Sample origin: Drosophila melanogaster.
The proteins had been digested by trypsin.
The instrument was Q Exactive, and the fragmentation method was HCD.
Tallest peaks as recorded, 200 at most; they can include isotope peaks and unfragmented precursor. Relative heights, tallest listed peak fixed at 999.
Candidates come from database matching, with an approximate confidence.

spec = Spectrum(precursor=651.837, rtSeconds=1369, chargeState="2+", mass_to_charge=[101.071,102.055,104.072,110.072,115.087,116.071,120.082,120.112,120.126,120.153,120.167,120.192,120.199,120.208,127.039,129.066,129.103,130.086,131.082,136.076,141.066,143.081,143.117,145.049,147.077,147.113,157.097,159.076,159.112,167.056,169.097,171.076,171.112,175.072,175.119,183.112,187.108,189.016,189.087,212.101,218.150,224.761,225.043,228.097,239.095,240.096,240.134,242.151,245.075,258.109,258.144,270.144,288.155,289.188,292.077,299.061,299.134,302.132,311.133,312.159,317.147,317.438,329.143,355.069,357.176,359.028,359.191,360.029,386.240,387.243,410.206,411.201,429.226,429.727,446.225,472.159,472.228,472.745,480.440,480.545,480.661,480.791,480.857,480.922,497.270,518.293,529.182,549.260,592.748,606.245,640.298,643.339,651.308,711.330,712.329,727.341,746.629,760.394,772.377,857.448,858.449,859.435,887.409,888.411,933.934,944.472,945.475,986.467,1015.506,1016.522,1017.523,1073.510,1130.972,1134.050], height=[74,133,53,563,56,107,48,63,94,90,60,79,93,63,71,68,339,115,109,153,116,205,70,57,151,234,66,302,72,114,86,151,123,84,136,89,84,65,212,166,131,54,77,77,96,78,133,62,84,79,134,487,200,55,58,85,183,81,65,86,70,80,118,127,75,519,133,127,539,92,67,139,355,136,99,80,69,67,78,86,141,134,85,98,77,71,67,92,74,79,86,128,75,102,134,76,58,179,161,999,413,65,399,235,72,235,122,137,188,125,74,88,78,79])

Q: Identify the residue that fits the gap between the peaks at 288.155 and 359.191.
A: The two peaks differ by 71.036; this matches alanine (A), residue mass 71.037.

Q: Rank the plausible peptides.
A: STVASPGGQASAAAK
How sure: high
Alternative assignments: nothing close

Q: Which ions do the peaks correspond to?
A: 857.45 y10 | 270.14 b3-H2O | 858.45 y10 isotope | 429.23 y10++ | 129.10 y1-H2O | 944.47 y11 | 147.11 y1 | 189.09 b2 | 288.16 b3 | 299.13 int(SPGG) | 760.39 y9 | 212.10 int(PGG) | 171.08 b2-H2O | 411.20 int(PGGQA) | 429.73 y10++ isotope | 258.14 int(VAS) | 240.13 int(VAS-H2O) | 359.19 b4 | 218.15 y2 | 945.48 y11 isotope | 130.09 y1-NH3 | 446.23 b5 | 101.07 immonium Q | 518.29 y6 | 472.75 y11++ | 289.19 y3

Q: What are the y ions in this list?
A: y1, y2, y3, y6, y9, y10 and y11.